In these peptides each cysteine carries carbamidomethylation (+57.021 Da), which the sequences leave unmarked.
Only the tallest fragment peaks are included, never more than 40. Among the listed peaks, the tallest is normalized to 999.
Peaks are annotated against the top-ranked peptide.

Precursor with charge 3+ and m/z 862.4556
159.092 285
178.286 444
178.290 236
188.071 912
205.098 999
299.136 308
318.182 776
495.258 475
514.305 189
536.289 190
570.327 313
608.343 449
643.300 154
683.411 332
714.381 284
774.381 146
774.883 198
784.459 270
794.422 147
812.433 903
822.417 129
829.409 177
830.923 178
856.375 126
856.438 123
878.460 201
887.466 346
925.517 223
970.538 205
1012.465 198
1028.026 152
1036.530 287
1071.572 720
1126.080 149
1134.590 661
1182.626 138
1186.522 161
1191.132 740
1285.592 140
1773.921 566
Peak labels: {"205.098": "y1", "318.182": "y2", "514.305": "y4", "812.433": "y7", "925.517": "y8", "570.327": "b5", "683.411": "b6", "784.459": "b7", "970.538": "b8", "774.381": "b13²⁺", "830.923": "b14²⁺", "1773.921": "b15", "887.466": "b15²⁺", "1036.530": "b18²⁺", "1134.590": "b20²⁺", "1191.132": "b21²⁺", "794.422": "y7-H2O", "822.417": "b14-NH3²⁺", "878.460": "b15-H2O²⁺", "1028.026": "b18-NH3²⁺", "1126.080": "b20-NH3²⁺", "1182.626": "b21-NH3²⁺", "299.136": "internal PNS", "495.258": "internal PNSPV", "608.343": "internal PNSPVL", "159.092": "imm(W)", "774.883": "b13²⁺ M+1"}
Top candidate: KQEAILTWGNYQDLLPNSPVLW
Match confidence: 0.90
PTMs: none
Calculated monoisotopic mass: 2584.3326 Da
Matched intensity: 72%
Backbone bonds with an ion: 10 of 21
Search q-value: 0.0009
Protein: Trehalose-6-phosphate hydrolase (treC, P28904)
Location: 467-488
Protein's organism: Escherichia coli
Measured neutral mass: 2584.345 Da
Order not shown by the fragments: K1-I5, G9-D13, P16-S18, P19-V20

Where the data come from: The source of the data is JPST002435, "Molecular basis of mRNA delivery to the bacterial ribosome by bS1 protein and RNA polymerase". The sample comes from Escherichia coli. The study examines how the 30S ribosomal subunit is recruited to mRNAs by ribosomal protein bS1 and RNA polymerase, combining cryo-EM, single-molecule fluorescence and whole-cell cross-linking mass spectrometry. These runs are peptide size-exclusion fractions of one cross-linked E. coli sample enriched by RNA polymerase (RpoB) pull-down, each injected once or twice. Conditions of this sample: fraction: peptide SEC fraction 7. Protease for the digest: trypsin. Recorded with HCD fragmentation (instrument: Orbitrap Fusion Lumos).